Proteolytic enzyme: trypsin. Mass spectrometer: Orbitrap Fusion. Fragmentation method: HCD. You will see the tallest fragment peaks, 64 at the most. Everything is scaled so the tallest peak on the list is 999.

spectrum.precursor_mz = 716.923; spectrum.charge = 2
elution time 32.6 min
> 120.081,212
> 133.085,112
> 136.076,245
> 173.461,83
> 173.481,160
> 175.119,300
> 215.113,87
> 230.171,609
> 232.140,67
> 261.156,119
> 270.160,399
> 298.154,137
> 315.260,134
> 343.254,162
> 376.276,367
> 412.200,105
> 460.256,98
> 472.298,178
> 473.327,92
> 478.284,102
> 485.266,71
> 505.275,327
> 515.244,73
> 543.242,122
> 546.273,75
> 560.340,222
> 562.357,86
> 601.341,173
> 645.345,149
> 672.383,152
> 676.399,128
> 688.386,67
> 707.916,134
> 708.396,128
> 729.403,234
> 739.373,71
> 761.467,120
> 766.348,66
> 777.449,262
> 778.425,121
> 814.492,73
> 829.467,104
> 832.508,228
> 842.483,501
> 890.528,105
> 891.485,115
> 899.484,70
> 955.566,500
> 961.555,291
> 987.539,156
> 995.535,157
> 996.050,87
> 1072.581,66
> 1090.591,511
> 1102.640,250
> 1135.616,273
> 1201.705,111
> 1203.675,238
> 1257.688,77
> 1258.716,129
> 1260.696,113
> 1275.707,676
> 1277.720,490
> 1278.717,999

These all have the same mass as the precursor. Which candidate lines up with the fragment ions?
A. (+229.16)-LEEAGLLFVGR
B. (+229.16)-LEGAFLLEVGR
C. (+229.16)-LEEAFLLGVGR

A
b and y ions matched in the spectrum: 16 for A, 10 for B and 13 for C.

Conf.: confident
Identified fragments:
175.119  y1
232.140  y2
761.467  y7
832.508  y8
961.555  y9
1090.591  y10
343.254  b1
472.298  b2
601.341  b3
672.383  b4
729.403  b5
842.483  b6
955.566  b7
1102.640  b8
1201.705  b9
1258.716  b10
215.113  y2-NH3
1072.581  y10-H2O
315.260  a1
814.492  a6
707.916  p-H2O++
120.081  imm(F)
230.171  intact tag